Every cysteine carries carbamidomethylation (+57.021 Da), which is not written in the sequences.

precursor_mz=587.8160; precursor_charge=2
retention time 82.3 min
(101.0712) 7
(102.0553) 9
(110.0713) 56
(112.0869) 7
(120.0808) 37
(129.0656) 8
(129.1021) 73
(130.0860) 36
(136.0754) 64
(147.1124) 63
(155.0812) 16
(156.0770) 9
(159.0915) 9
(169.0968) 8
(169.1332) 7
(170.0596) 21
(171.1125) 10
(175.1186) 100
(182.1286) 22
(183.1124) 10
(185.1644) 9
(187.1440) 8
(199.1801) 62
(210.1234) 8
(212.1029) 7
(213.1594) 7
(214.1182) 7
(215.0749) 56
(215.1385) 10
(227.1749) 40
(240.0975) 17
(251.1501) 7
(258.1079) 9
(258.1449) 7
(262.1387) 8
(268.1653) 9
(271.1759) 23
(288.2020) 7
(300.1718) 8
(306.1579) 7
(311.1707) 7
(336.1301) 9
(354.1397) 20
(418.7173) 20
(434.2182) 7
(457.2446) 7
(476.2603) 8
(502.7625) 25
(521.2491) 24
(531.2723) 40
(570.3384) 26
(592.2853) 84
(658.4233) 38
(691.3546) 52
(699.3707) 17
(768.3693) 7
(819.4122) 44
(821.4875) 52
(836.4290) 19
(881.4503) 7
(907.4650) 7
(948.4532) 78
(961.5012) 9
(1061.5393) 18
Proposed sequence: IGPAHIEYFK (prob. 0.99)
Modifications: none
Matched intensity: 35%
Cleavages seen: 8 of 9
Measured neutral mass: 1173.617 Da
Interpreted peaks:
- Imm-E, 102.0553
- Imm-H, 110.0713
- Imm-F, 120.0808
- y1-H2O, 129.1021
- y1-NH3, 130.0860
- Imm-Y, 136.0754
- y1, 147.1124
- b2, 171.1125
- b3, 268.1653
- PAH internal, 306.1579
- y6^2+, 418.7173
- y3, 457.2446
- b5, 476.2603
- y8^2+, 502.7625
- y9^2+, 531.2723
- y5, 699.3707
- y6, 836.4290
- b8, 881.4503
- y7, 907.4650
- y9, 1061.5393

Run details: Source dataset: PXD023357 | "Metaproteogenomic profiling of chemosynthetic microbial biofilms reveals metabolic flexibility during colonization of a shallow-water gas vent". Conditions of this sample: organism: microbial mat metagenome (Epsilon- and Gammaproteobacteria); material: filamentous microbial biofilm; setting: shallow-water marine gas vent, about 3 m depth; extract: total protein, Laemmli buffer and urea, in-gel trypsin digest; method: label-free nanoLC-MS/MS, C18, Q Exactive HF, data-dependent acquisition. The peptides come from proteins digested with trypsin.